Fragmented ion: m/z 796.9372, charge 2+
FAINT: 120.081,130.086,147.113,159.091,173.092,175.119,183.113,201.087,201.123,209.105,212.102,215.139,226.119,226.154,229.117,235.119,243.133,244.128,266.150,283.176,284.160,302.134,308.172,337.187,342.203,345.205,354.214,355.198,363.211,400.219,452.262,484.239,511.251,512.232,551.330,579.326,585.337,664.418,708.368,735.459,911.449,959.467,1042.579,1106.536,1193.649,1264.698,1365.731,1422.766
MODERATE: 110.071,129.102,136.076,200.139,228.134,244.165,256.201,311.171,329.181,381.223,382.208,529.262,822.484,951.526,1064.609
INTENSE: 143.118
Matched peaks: 147.113 (y1), 244.165 (y2), 381.223 (y3), 452.262 (y4), 551.330 (y5), 664.418 (y6), 822.484 (y8), 951.526 (y9), 1064.609 (y10), 1193.649 (y11), 1264.698 (y12), 1365.731 (y13), 1422.766 (y14), 228.134 (b2), 329.181 (b3), 400.219 (b4), 529.262 (b5), 129.102 (y1-H2O), 130.086 (y1-NH3), 226.154 (y2-H2O), 363.211 (y3-H2O), 311.171 (b3-H2O), 382.208 (b4-H2O), 511.251 (b5-H2O), 911.449 (b9-H2O), 143.118 (a1), 200.139 (a2), 173.092 (internal TA), 201.087 (internal AE), 209.105 (internal AH), 215.139 (internal EI-CO), 235.119 (internal HP), 243.133 (internal EI), 302.134 (internal TAE), 308.172 (internal VAH), 110.071 (Imm-H)
Assignment: [Carbamidomethyl]-LGTAEIESALVAHPK (0.80)

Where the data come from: This sample is of Escherichia coli origin. Proteolysis: trypsin. The mass spectrometer used was Q Exactive, with HCD as the fragmentation method.